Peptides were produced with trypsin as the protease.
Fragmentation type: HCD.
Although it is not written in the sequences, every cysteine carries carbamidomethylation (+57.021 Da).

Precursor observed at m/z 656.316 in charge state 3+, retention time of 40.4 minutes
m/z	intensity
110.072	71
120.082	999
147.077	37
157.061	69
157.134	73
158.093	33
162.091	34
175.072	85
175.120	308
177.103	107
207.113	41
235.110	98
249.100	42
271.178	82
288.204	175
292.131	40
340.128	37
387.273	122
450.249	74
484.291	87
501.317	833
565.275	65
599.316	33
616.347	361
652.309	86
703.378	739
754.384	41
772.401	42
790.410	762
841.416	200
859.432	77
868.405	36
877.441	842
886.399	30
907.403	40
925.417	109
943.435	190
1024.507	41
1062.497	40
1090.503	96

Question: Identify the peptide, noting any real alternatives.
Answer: LAQHN(+0.98)SFSGFSSSDNVLR, probability 95%

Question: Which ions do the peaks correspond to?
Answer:
110.072: Imm-H
120.082: Imm-F
147.077: int(SS-CO)
157.061: int(SS-H2O)
157.134: a(2)
158.093: y(1)-NH3
175.072: int(SS)
175.120: y(1)
207.113: int(SF-CO)
235.110: int(SF)
271.178: y(2)-NH3
288.204: y(2)
292.131: int(FSG)
340.128: int(HN(+0.98)S)
387.273: y(3)
450.249: b(4)
484.291: y(4)-NH3
501.317: y(4)
565.275: b(5)
599.316: y(5)-NH3
616.347: y(5)
652.309: b(6)
703.378: y(6)
772.401: y(7)-H2O
790.410: y(7)
859.432: y(8)-H2O
868.405: b(8)-H2O
877.441: y(8)
925.417: b(9)-H2O
943.435: b(9)
1024.507: y(9)
1090.503: b(10)

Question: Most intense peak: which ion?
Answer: That peak, m/z 120.082, is Imm-F: the immonium ion of phenylalanine.

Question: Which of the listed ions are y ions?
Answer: y1, y2, y3, y4, y5, y6, y7, y8 and y9.